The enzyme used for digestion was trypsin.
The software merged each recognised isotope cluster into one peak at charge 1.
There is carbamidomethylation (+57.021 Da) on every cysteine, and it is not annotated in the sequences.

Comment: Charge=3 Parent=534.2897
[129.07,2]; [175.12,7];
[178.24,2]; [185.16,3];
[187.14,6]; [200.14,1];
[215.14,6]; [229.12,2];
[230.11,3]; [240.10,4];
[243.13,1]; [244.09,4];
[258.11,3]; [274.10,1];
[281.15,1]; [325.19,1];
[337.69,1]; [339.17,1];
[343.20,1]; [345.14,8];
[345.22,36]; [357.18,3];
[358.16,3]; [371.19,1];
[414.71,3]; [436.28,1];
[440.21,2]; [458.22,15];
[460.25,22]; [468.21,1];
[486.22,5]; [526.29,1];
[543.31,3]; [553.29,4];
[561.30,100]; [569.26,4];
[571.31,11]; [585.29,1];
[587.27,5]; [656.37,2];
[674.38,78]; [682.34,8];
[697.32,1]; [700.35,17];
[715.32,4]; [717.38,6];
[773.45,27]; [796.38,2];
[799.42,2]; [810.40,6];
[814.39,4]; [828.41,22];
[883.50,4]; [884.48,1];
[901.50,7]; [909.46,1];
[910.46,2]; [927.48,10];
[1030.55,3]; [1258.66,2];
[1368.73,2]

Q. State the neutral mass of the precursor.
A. Neutral mass = 3 × (m/z − 1.00728) = 1599.847 Da.

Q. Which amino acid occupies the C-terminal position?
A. R, that is, arginine.

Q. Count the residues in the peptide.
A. Number of residues: 14.

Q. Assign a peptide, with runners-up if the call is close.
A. ITQDLEQVITDGLR
P(correct): 99%

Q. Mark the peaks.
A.
175.12 → y1
187.14 → a2
215.14 → b2
229.12 → DL internal
230.11 → TQ internal
240.10 → EQ-H2O internal
243.13 → LE internal
244.09 → QD internal
258.11 → EQ internal
274.10 → TDG internal
281.15 → y5 2+
325.19 → b3-H2O
337.69 → y6 2+
343.20 → b3
345.22 → y3
357.18 → QDL internal
358.16 → DLE internal
371.19 → LEQ internal
440.21 → b4-H2O
458.22 → b4
460.25 → y4
486.22 → QDLE internal
553.29 → b5-H2O
561.30 → y5
571.31 → b5
656.37 → y6-H2O
674.38 → y6
682.34 → b6-H2O
700.35 → b6
773.45 → y7
810.40 → b7-H2O
828.41 → b7
883.50 → y8-H2O
884.48 → y8-NH3
901.50 → y8
909.46 → b8-H2O
910.46 → b8-NH3
927.48 → b8
1030.55 → y9
1258.66 → y11